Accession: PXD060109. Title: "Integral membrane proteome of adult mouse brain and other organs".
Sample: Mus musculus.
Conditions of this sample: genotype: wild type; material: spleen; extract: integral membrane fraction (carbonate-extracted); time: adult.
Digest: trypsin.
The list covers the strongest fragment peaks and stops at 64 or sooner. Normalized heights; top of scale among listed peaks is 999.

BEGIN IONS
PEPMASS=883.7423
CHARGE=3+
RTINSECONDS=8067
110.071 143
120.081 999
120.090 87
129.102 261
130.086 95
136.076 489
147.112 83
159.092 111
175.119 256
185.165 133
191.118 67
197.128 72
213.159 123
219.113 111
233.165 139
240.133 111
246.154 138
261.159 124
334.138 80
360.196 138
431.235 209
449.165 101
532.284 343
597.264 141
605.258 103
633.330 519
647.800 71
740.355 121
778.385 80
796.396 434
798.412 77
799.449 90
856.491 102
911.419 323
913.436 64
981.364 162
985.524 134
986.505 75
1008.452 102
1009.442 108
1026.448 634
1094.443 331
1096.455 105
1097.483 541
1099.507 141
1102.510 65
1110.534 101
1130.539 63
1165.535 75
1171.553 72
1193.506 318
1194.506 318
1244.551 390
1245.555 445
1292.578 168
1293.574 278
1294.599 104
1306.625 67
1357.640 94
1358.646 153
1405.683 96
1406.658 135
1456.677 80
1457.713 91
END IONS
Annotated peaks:
- immonium F, 120.081
- immonium Y, 136.076
- y1, 175.119
- int(LV-CO), 185.165
- int(FA-CO), 191.118
- int(LV), 213.159
- int(FA), 219.113
- int(LF-CO), 233.165
- b2, 240.133
- y2, 246.154
- int(LF), 261.159
- int(FAD), 334.138
- y3, 360.196
- y4, 431.235
- int(FADD), 449.165
- y5, 532.284
- b10^2+, 597.264
- b5, 605.258
- y6, 633.330
- y14^2+, 778.385
- y7, 796.396
- y8, 911.419
- b8, 981.364
- y9-H2O, 1008.452
- y9, 1026.448
- b9, 1094.443
- y10, 1097.483
- b10, 1193.506
- b10 M+1, 1194.506
- y11, 1244.551
- y11 M+1, 1245.555
- b11, 1292.578
- y12, 1357.640
- y12 M+1, 1358.646
- b12, 1405.683
Likeliest peptide: [-17.0265]-QKYSDESC[+57.0215]LVVLFADDYTTANAR
How sure: 99%
Molecular formula: C115H173N29O41S
Calculated monoisotopic mass: 2648.2064 Da
Bonds covered: 17 of 22
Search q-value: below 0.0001
From protein: Protein XRP2 (Rp2, Q9EPK2)
Protein positions: 226-248
Protein's organism: Mus musculus
Stretches of unproven order: Q1-K2, Y3-D5, E6-C8